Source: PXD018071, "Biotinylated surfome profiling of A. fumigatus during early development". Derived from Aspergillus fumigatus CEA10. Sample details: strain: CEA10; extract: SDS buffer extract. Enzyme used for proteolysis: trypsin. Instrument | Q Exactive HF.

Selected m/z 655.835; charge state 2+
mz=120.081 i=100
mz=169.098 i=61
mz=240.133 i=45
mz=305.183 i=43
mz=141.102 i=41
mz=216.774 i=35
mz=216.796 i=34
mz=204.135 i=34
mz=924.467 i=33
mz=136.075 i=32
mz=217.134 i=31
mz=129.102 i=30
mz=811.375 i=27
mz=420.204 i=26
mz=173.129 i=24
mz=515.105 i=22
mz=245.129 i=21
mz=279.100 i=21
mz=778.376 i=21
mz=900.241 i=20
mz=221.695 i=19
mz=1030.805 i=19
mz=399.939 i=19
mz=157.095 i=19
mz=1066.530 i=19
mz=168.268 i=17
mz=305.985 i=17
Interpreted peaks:
- y(2) +GK, 204.135
- y(3) +T, 305.183
- y(4) +D, 420.204
- y(7) +DYL, 811.375
- y(8) +I, 924.467
- y(10) +AA, 1066.530
- b(2) +FP, 245.129
- b(7), 778.376
- y(1)-H2O, 129.102
- a(2), 217.134
- int. PA-CO, 141.102
- int. PA, 169.098
- int. PAA, 240.133
- imm(F), 120.081
- imm(Y), 136.075
ID: FPAAIDYLDTGK
Match confidence: 99%
Mods: none | Elemental formula: C61H91N13O19 | Matched intensity: 68% | Cleavages seen: 7 of 11 | Observed mass: 1309.655 Da